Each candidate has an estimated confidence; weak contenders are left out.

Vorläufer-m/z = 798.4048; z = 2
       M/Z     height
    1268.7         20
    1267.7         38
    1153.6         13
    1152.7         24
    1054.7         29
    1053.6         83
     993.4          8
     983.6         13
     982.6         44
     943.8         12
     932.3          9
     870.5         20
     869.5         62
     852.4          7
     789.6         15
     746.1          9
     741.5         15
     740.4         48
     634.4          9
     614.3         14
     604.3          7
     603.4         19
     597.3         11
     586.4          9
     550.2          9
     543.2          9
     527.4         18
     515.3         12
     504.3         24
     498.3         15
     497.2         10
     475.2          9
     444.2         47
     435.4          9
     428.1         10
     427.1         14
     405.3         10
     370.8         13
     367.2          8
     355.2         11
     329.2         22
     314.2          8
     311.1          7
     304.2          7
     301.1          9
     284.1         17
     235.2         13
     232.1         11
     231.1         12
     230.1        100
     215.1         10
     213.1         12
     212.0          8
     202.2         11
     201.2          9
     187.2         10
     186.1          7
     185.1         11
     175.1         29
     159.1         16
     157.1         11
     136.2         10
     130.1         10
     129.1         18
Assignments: [(175.1, "y1"), (304.2, "y2"), (405.3, "y3"), (504.3, "y4"), (603.4, "y5"), (740.4, "y6"), (869.5, "y7"), (435.4, "y7++"), (982.6, "y8"), (1053.6, "y9"), (527.4, "y9++"), (1152.7, "y10"), (1267.7, "y11"), (634.4, "y11++"), (230.1, "b2"), (329.2, "b3"), (444.2, "b4"), (543.2, "b5"), (614.3, "b6"), (993.4, "b9"), (157.1, "y1-H2O"), (852.4, "y7-NH3"), (212.0, "b2-H2O"), (213.1, "b2-NH3"), (311.1, "b3-H2O"), (427.1, "b4-NH3"), (597.3, "b6-NH3"), (202.2, "a2"), (301.1, "a3"), (515.3, "a5"), (586.4, "y5-NH3 or a6"), (789.6, "precursor-H2O++"), (604.3, "y5 M+1"), (741.5, "y6 M+1"), (870.5, "y7 M+1"), (983.6, "y8 M+1"), (1054.7, "y9 M+1"), (1153.6, "y10 M+1"), (1268.7, "y11 M+1")]
Plausible peptides:
- DNVDVAIEHVVTER (99%)
PTMs: none; Elemental formula: C67H110N20O25; Calculated monoisotopic mass: 1594.7951 Da; Error: -0.0 ppm; Matched intensity: 76%; Cleavages seen: 12 of 13; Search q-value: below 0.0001; Measured neutral mass: 1594.795 Da

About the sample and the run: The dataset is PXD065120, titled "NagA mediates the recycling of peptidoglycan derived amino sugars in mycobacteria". The sample was prepared from Mycolicibacterium smegmatis. Whole-cell proteomics of Mycobacterium smegmatis wild type and a nagA deletion mutant grown in 7H9 medium to mid-exponential phase. The study asks how loss of the GlcNAc-6-P deacetylase NagA changes cell wall related protein abundance. Digestion protease: trypsin. MS instrument: Orbitrap Fusion. MS2 resolution: low (0.5 m/z tolerance).